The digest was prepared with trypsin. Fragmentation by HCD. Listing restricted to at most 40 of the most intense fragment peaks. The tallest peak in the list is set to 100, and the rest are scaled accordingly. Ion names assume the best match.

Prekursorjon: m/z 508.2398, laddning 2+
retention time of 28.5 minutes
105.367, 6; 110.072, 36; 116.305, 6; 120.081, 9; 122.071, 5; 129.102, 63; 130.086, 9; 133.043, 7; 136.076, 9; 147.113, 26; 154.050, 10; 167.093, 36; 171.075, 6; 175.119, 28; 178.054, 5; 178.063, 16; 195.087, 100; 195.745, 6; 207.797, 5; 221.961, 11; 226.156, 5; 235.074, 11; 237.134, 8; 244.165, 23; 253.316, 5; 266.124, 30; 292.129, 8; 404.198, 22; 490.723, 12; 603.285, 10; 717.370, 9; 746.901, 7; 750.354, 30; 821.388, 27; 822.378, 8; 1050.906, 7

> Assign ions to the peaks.
110.072 imm. H, 120.081 imm. F, 129.102 y1-H2O, 130.086 y1-NH3, 133.043 imm. C(cam), 147.113 y1, 167.093 a2, 195.087 b2, 226.156 y2-H2O, 244.165 y2, 266.124 b3, 404.198 y3, 603.285 y5, 750.354 y6, 821.388 y7

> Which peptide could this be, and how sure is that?
GHAFAQC(+57.02)PK (fairly confident, 90%)